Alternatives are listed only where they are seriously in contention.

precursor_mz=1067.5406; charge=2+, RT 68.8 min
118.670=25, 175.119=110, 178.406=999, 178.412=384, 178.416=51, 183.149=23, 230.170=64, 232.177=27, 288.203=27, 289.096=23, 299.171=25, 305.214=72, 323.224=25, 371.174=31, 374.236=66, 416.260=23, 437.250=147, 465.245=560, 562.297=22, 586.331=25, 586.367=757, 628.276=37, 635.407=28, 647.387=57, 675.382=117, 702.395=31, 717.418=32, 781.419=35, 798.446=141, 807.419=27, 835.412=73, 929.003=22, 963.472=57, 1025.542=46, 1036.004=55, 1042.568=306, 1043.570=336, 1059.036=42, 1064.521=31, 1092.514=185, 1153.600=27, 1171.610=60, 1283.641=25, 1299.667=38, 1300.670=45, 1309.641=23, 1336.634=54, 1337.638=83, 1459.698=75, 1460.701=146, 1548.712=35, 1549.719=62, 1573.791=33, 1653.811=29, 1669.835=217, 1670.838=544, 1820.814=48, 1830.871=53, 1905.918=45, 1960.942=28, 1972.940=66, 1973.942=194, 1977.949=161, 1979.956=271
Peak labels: 175.119 y1 +R, 288.203 y2 +L, 416.260 y3 +Q, 586.367 y5 +GL, 798.446 y7 +PD, 1042.568 y9 +PF, 1171.610 y10 +E, 1299.667 y11 +Q, 1459.698 y12 +C[+57.0215], 1669.835 y14 +PL, 465.245 b1 +[+304.2071]-C[+57.0215], 562.297 b2 +P, 675.382 b3 +L, 835.412 b4 +C[+57.0215], 963.472 b5 +Q, 1092.514 b6 +E, 1336.634 b8 +PF, 1548.712 b10 +PD, 781.419 y7-NH3, 1025.542 y9-NH3, 1153.600 y10-H2O, 437.250 a1, 647.387 a3, 807.419 a4, 1064.521 a6, 1059.036 prec-NH3 2+, 289.096 internal-C[+57.0215]Q, 299.171 internal-GLQ, 371.174 internal-PLC[+57.0215], 628.276 internal-PLC[+57.0215]QE, 305.214 cleaved tag, 1043.570 y9 13C, 1300.670 y11 13C, 1337.638 b8 13C, 1549.719 b10 13C
Possible peptides:
1) [+304.2071]-C[+57.0215]PLC[+57.0215]QEPFPDGLQLR | very strong, 99%
PTMs: a TMTpro tag on the N-terminus, carbamidomethylation on C1 and carbamidomethylation on C4 | Error: -0.2 ppm | Intensity explained: 53% | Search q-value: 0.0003 | Species: Homo sapiens | Neutral mass: 2133.067 Da

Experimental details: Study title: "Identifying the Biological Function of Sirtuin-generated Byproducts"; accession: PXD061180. The biological material was derived from Homo sapiens. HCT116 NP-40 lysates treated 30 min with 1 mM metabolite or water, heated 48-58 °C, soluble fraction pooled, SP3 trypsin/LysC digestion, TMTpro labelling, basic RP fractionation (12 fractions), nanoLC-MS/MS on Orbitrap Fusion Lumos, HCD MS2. Experimental condition: strain: HCT116; material: cell lysate; extract: soluble fraction after 48-58 °C heat gradient; multiplexed treatments: water control, O-acetyl-ADP-ribose, ADP-ribose, nicotinamide, NAD, AMP (1 mM each). Proteins were proteolysed with trypsin. Mass spectrometer Orbitrap Fusion Lumos, fragmentation HCD.